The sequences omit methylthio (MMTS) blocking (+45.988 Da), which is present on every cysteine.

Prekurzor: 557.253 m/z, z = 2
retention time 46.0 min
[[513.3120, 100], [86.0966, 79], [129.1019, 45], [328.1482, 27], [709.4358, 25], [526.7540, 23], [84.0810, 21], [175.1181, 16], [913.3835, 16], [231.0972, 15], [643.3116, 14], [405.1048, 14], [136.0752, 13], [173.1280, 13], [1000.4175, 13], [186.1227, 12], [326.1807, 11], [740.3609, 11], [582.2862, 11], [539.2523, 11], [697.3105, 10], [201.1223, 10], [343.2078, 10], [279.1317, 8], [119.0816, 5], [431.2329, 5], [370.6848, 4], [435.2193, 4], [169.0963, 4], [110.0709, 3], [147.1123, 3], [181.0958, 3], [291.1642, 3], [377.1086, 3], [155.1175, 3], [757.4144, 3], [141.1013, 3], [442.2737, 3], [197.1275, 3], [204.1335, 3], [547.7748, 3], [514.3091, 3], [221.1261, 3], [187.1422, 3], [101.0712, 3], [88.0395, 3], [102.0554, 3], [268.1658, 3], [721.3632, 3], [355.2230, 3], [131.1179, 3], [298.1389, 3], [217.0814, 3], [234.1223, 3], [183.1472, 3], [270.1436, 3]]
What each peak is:
147.1123	y1 +K
204.1335	y2 +G
291.1642	y3 +S
435.2193	y5 +GS
582.2862	y6 +F
697.3105	y7 +D
913.3835	y9 +SE
1000.4175	y10 +S
201.1223	b2 +LS
129.1019	y1-18
186.1227	y2-18
270.1436	b3-18
173.1280	a2
84.0810	imm K-17
86.0966	imm L/I
88.0395	imm D
102.0554	imm E
Peptide: LSSEDFGSSGK, probability 90%
Monoisotopic mass: 1112.4986 Da; Explained intensity: 40%; Protein match: Leu/Val/Ile amino-acid permease (BAP2, P38084); Protein positions: 2-12; Observed mass: 1112.491 Da

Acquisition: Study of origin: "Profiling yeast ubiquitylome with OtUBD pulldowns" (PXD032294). In terms of species, the sample is from Saccharomyces cerevisiae. The sample: material: whole cell lysate, affinity pulldown eluate; medium: YPD; time: mid-exponential phase. Cleaved with trypsin. MS/MS acquired on Q Exactive.